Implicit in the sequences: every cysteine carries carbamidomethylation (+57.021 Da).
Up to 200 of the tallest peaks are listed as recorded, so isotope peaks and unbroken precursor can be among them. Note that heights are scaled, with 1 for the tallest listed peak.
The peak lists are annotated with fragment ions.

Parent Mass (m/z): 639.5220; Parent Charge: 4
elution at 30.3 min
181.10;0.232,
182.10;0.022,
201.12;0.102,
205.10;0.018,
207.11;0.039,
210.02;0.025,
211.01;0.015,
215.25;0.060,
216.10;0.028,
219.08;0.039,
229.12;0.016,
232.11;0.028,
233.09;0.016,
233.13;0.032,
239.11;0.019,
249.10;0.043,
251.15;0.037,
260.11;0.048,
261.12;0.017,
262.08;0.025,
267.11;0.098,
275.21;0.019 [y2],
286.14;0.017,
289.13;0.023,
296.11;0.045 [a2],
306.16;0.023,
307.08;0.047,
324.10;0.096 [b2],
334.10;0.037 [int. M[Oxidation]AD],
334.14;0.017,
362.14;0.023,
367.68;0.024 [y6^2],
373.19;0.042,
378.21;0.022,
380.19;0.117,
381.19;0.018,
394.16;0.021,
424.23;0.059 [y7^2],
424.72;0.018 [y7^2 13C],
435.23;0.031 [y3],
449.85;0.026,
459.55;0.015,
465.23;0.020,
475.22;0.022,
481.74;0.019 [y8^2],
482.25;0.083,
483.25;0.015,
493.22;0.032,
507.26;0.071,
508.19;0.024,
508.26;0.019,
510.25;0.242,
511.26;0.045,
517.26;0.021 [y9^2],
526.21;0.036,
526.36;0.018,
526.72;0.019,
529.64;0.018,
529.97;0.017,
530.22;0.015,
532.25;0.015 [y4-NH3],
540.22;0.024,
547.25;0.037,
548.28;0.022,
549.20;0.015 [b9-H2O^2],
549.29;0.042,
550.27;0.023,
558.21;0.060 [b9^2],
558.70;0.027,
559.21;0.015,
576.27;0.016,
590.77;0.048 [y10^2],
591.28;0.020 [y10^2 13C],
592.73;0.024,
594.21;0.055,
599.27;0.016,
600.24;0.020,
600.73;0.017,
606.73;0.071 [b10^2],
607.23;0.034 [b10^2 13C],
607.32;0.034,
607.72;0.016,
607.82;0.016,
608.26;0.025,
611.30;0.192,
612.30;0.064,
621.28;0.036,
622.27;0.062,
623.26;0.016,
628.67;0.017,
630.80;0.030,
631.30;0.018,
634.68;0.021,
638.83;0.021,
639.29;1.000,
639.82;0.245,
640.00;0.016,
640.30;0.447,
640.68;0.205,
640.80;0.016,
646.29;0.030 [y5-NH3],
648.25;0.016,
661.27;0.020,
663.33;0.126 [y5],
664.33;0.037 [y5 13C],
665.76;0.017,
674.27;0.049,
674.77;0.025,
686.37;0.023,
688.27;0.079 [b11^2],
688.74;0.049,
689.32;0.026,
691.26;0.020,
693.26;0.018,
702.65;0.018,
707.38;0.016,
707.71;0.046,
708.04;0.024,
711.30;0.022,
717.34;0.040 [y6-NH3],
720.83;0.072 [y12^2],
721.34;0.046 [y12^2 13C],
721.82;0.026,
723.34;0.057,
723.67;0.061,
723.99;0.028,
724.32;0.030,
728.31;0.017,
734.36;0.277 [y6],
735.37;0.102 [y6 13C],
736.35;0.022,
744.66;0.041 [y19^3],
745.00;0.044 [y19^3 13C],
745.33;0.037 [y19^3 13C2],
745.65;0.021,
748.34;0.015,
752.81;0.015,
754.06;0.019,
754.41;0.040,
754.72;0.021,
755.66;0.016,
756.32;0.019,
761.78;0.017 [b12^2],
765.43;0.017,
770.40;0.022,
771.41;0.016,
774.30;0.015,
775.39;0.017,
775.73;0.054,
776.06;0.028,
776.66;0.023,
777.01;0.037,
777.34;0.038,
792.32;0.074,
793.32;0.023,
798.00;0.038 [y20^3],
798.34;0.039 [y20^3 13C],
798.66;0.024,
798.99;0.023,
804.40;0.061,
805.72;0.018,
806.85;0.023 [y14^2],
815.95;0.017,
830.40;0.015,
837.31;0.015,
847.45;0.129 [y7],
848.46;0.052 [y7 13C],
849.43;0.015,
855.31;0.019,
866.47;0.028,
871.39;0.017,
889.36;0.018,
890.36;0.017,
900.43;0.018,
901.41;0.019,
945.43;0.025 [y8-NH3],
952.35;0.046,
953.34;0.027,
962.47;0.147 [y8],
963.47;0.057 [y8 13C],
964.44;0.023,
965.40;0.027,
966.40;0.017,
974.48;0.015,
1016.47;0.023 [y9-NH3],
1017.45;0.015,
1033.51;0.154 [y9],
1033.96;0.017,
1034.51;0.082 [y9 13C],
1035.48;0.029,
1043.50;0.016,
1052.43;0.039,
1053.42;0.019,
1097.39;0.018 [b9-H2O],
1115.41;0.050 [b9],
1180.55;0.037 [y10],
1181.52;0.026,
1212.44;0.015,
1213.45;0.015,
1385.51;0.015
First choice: YCTNM[Oxidation]EKGDPYM[Oxidation]ADIANNCKK [confident]
Modified residues: oxidation on M5 and oxidation on M12; Formula: C104H163N29O38S4; Theoretical neutral mass: 2554.0597 Da; Explained intensity: 27%; Backbone bonds with an ion: 13 of 20; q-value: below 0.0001; Protein: Photosystem II 11 kDa protein (PSB, D8LJ72); Protein's organism: Ectocarpus siliculosus

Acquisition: Sample: Ectocarpus siliculosus. The sample: strain: Ec32; material: histones from isolated nuclei; extract: acid-extracted histones, SDS-PAGE gel band, protease digest. Cleavage enzyme: trypsin. Fragmentation was carried out by HCD, with Q Exactive HF-X as the instrument.